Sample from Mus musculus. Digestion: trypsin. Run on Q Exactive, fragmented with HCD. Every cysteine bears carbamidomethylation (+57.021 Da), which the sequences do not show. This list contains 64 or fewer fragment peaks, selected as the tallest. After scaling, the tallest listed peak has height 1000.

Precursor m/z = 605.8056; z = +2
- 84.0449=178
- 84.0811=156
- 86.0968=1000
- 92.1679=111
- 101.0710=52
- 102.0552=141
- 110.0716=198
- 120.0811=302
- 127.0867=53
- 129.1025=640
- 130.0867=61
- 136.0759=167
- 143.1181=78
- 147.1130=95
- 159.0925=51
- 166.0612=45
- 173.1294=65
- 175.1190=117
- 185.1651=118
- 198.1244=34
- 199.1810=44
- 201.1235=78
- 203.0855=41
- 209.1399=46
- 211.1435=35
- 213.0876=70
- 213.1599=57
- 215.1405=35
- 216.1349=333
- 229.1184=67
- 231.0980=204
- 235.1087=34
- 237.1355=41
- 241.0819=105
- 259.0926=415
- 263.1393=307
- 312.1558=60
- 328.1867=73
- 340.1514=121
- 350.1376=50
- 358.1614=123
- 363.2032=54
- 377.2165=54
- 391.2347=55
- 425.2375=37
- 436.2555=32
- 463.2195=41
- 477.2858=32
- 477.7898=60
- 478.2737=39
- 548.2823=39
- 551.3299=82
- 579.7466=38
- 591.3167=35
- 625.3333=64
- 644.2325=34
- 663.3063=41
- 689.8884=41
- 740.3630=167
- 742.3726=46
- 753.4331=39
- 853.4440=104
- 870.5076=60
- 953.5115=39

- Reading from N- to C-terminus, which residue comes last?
  Phenylalanine, F.

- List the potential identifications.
  - EEVIDFSKPF (prob. 99%)

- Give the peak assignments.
  84.04 [Imm-E-H2O] | 84.08 [Imm-K-NH3] | 86.10 [Imm-L/I] | 102.06 [a1] | 120.08 [Imm-F] | 185.17 [int(VI-CO)] | 198.12 [int(SK-H2O)] | 201.12 [int(EV-CO)] | 213.16 [int(VI)] | 216.13 [int(SK)] | 229.12 [int(EV)] | 231.10 [a2] | 235.11 [int(FS)] | 241.08 [b2-H2O] | 259.09 [b2] | 263.14 [y2] | 328.19 [int(VID)] | 340.15 [b3-H2O] | 350.14 [int(DFS)] | 358.16 [b3] | 363.20 [int(FSK)] | 391.23 [y3] | 463.22 [int(IDFS)] | 625.33 [y5] | 740.36 [y6] | 853.44 [y7]

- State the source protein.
  Glutamate receptor 2 (Gria2, P23819), residues 507 to 516 (other genes whose proteins hold it: 4).

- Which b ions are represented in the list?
  b2 and b3.

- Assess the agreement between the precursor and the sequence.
  Calculation gives m/z 605.8032, hence an error of +4.0 ppm.

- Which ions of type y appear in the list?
  y2, y3, y5, y6 and y7.